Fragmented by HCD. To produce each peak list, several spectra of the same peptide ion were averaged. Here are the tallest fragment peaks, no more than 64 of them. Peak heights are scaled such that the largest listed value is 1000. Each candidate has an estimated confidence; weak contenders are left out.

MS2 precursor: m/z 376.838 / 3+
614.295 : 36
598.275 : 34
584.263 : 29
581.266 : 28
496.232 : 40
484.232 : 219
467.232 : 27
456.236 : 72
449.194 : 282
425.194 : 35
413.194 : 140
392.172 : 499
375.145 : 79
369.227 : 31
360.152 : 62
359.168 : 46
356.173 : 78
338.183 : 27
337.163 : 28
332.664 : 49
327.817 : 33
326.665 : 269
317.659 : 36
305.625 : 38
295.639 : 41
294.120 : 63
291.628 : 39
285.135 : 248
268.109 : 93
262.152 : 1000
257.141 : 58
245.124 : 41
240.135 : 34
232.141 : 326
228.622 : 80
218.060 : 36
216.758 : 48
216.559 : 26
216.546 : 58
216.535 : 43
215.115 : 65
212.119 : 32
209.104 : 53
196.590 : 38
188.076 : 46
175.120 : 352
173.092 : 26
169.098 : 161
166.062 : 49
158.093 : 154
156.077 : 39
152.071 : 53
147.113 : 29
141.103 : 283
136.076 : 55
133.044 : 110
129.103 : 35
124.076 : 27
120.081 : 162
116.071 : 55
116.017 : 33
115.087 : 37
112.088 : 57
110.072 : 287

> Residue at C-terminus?
It is arginine (R).

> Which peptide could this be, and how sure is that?
FHAGANVGC[+39.9949]GR 0.99

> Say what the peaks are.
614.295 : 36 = none
598.275 : 34 = b6
584.263 : 29 = none
581.266 : 28 = none
496.232 : 40 = none
484.232 : 219 = b5
467.232 : 27 = none
456.236 : 72 = a5
449.194 : 282 = b9^2+
425.194 : 35 = none
413.194 : 140 = b4
392.172 : 499 = none
375.145 : 79 = y3
369.227 : 31 = none
360.152 : 62 = none
359.168 : 46 = none
356.173 : 78 = b3
338.183 : 27 = none
337.163 : 28 = int HAGA
332.664 : 49 = none
327.817 : 33 = y10^3+
326.665 : 269 = none
317.659 : 36 = none
305.625 : 38 = none
295.639 : 41 = none
294.120 : 63 = none
291.628 : 39 = none
285.135 : 248 = b2
268.109 : 93 = none
262.152 : 1000 = none
257.141 : 58 = a2
245.124 : 41 = none
240.135 : 34 = none
232.141 : 326 = y2
228.622 : 80 = none
218.060 : 36 = none
216.758 : 48 = none
216.559 : 26 = none
216.546 : 58 = none
216.535 : 43 = none
215.115 : 65 = y2-NH3
212.119 : 32 = none
209.104 : 53 = none
196.590 : 38 = none
188.076 : 46 = y3^2+
175.120 : 352 = y1
173.092 : 26 = none
169.098 : 161 = none
166.062 : 49 = none
158.093 : 154 = y1-NH3
156.077 : 39 = none
152.071 : 53 = none
147.113 : 29 = none
141.103 : 283 = none
136.076 : 55 = none
133.044 : 110 = none
129.103 : 35 = none
124.076 : 27 = none
120.081 : 162 = imm(F)
116.071 : 55 = none
116.017 : 33 = none
115.087 : 37 = none
112.088 : 57 = imm(R-NH3)
110.072 : 287 = imm(H)